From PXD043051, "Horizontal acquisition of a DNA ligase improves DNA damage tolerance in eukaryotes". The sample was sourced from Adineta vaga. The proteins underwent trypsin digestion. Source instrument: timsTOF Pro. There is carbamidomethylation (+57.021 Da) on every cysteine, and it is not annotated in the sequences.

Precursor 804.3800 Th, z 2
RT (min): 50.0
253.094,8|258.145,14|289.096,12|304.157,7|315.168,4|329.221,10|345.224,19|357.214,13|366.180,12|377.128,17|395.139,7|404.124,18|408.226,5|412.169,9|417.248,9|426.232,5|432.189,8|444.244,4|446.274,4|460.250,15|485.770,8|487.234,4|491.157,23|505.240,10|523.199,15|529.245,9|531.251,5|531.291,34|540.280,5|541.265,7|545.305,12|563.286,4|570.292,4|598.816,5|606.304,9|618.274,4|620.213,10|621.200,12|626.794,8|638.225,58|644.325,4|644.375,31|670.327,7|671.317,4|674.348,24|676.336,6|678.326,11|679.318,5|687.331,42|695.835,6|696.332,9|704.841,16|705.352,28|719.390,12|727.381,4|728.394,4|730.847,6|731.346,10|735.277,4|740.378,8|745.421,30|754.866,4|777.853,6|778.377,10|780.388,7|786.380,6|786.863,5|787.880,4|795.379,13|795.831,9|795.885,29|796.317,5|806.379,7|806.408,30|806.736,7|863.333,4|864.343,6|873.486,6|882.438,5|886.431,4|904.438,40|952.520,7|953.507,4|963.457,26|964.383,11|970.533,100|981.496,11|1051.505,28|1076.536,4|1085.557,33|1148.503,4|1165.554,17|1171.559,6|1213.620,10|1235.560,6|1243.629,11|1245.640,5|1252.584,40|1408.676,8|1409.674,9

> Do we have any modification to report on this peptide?
No, nothing to report.

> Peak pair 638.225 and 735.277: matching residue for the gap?
Here the gap is 97.052, a match for proline (P) with its residue mass of 97.053.

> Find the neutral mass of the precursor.
Taking the proton mass 1.00728 off the m/z and then multiplying by 2 gives 1606.745 Da.

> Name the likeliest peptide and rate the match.
FSCQDPQTLADGLR
Estimated confidence: firm, 99%

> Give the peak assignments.
y3 at 345.224; y4 at 460.250; y5 at 531.291; y6 at 644.375; y7 at 745.421; y8 at 873.486; y9 at 970.533; y9^2+ at 485.770; y10 at 1085.557; y11 at 1213.620; y12^2+ at 687.331; y13^2+ at 730.847; b3 at 395.139; b4 at 523.199; b5 at 638.225; b6 at 735.277; b7 at 863.333; b8 at 964.383; b10 at 1148.503; y7-NH3 at 728.394; y9-H2O at 952.520; y9-NH3 at 953.507; y12-H2O^2+ at 678.326; b3-H2O at 377.128; b5-H2O at 620.213; b5-NH3 at 621.200; prec-H2O^2+ at 795.379; CQ internal at 289.096; CQD internal at 404.124; SCQD internal at 491.157; y13^2+ isotope at 731.346
Likely co-fragmented peptide: SIGVSNFTEEQLER [z=2] - b3 at 258.145; b4 at 357.214; y3 at 417.248; b5 at 444.244; y4 at 545.305; y5 at 674.348; b8 at 806.408; y7 at 904.438; y8 at 1051.505; y9 at 1165.554; y10 at 1252.584; y12 at 1408.676